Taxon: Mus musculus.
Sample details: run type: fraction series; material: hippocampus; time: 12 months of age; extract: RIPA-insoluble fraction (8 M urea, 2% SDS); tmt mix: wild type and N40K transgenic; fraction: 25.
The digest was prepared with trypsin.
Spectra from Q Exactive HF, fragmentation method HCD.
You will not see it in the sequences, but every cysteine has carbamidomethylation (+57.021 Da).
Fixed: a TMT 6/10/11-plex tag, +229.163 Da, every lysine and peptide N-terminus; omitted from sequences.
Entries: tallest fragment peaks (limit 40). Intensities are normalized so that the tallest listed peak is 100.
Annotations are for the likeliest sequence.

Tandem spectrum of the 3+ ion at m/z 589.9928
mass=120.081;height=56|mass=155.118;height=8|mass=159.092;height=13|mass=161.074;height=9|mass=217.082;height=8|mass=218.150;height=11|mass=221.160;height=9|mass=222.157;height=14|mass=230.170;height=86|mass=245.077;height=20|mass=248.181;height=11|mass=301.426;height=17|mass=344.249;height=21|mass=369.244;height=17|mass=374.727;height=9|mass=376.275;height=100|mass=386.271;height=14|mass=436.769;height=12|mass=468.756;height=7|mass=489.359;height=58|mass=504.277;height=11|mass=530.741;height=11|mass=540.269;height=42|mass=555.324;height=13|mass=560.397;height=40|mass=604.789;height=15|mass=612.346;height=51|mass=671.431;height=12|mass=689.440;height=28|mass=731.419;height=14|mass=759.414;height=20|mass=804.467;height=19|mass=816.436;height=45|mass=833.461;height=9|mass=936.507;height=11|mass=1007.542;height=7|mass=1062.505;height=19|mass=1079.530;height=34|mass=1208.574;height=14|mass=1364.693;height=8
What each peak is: y1 at 376.275 | y2 at 489.359 | y3 at 560.397 | y4 at 689.440 | y5 at 804.467 | b1 at 386.271 | b5 at 833.461 | b7 at 1079.530 | b7 2+ at 540.269 | b8 at 1208.574 | b8 2+ at 604.789 | y4-H2O at 671.431 | y10-H2O at 1364.693 | b2-NH3 at 555.324 | b3-NH3 at 612.346 | b4-NH3 at 759.414 | b5-NH3 at 816.436 | b7-NH3 at 1062.505 | internal-DE-CO at 217.082 | internal-DE at 245.077 | immonium F at 120.081 | immonium W at 159.092 | whole tag at 230.170
Peptide matches:
1. RWGFGMDEALK (confidence 99%)
Theoretical neutral mass: 1766.9544 Da | Bond coverage: 7 of 10 | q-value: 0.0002 | Organism: Mus musculus | Observed mass: 1766.957 Da | Stretches of unproven order: W2-G5